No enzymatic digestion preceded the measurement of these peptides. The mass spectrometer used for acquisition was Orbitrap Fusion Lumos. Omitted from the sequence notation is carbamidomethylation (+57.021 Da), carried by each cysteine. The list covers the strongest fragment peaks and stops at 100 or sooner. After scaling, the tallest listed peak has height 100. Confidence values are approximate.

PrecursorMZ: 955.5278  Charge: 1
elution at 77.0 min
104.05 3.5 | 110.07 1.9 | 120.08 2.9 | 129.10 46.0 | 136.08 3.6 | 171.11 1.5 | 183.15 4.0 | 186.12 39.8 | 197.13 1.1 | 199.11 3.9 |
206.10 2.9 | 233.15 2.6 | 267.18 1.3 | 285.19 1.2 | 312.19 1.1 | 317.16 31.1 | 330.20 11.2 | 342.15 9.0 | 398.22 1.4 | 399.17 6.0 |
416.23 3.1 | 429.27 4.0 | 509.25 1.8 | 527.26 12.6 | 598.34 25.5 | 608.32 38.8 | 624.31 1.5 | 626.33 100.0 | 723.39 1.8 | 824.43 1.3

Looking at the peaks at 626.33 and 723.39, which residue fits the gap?
It works out to 97.06, which fits proline (P) (residue mass 97.05).

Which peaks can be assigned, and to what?
y2 (233.15) | y3 (330.20) | y4 (429.27) | b3 (342.15) | b4 (399.17) | b5 (527.26) | b6 (626.33) | b7 (723.39) | b8 (824.43) | y3-H2O (312.19) | b5-H2O (509.25) | b6-H2O (608.32) | a6 (598.34) | internal-PT-CO (171.11) | internal-GK (186.12) | internal-VP (197.13) | internal-PT (199.11) | internal-GKV (285.19) | internal-MGK (317.16) | internal-VMGK (416.23) | M immonium (104.05)

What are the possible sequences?
[Gln->pyro-Glu]-QVMGKVPTI [confident, 99%]

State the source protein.
Adenylyl cyclase-associated protein 1 (CAP1, Q01518, Homo sapiens), residues 400 to 408.

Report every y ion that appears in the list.
y2, y3 and y4.

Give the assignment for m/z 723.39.
You are looking at b7 at m/z 723.39, which corresponds to the first 7 residues (QVMGKVP), charge 1+.